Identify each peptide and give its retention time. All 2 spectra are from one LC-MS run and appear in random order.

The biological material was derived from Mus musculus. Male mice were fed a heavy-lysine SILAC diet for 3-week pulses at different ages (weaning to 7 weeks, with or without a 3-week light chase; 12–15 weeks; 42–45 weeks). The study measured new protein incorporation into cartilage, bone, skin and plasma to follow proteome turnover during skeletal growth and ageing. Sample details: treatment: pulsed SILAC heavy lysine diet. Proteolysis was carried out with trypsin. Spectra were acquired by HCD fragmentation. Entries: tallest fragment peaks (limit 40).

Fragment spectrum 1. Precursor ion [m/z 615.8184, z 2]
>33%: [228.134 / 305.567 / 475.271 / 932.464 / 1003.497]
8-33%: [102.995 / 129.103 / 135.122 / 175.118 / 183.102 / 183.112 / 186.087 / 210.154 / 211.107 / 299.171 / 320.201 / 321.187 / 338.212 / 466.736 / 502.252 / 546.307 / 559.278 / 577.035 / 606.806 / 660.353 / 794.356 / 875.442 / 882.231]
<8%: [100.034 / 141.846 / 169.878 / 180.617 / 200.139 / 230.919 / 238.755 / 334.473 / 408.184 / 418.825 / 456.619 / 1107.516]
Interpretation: INAGSQNAHQGK[Label:13C(6)]
Chance of being right: 99%
Ion assignments: 210.154 y2 +GK[Label:13C(6)]; 338.212 y3 +Q; 475.271 y4 +H; 546.307 y5 +A; 660.353 y6 +N; 875.442 y8 +SQ; 932.464 y9 +G; 466.736 y9^2+; 1003.497 y10 +A; 502.252 y10^2+; 559.278 y11^2+ +N; 228.134 b2 +IN; 299.171 b3 +A; 135.122 y1-H2O; 320.201 y3-H2O; 321.187 y3-NH3; 211.107 b2-NH3; 200.139 a2; 606.806 precursor-H2O^2+; 186.087 internal-NA
Retention time: 19.1 min

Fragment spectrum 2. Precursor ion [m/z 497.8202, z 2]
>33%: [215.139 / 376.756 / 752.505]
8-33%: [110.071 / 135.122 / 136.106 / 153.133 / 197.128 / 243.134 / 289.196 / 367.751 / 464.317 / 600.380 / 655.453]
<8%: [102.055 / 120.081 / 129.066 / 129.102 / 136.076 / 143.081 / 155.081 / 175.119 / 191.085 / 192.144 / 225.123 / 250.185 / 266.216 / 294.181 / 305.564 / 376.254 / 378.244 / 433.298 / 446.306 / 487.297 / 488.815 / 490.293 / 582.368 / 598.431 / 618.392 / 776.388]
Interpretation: ELPGK[Label:13C(6)]PTIK[Label:13C(6)]
Chance of being right: 99%
Ion assignments: 153.133 y1 +K[Label:13C(6)]; 266.216 y2 +I; 464.317 y4 +PT; 598.431 y5 +K[Label:13C(6)]; 655.453 y6 +G; 752.505 y7 +P; 376.756 y7^2+; 433.298 y8^2+ +L; 243.134 b2 +EL; 135.122 y1-H2O; 136.106 y1-NH3; 446.306 y4-H2O; 367.751 y7-H2O^2+; 225.123 b2-H2O; 102.055 a1; 215.139 a2; 488.815 precursor-H2O^2+; 155.081 internal-PG; 192.144 internal-GK[Label:13C(6)]; 289.196 internal-PGK[Label:13C(6)]; 487.297 internal-PGK[Label:13C(6)]PT; 600.380 internal-PGK[Label:13C(6)]PTI
Retention time: 27.0 min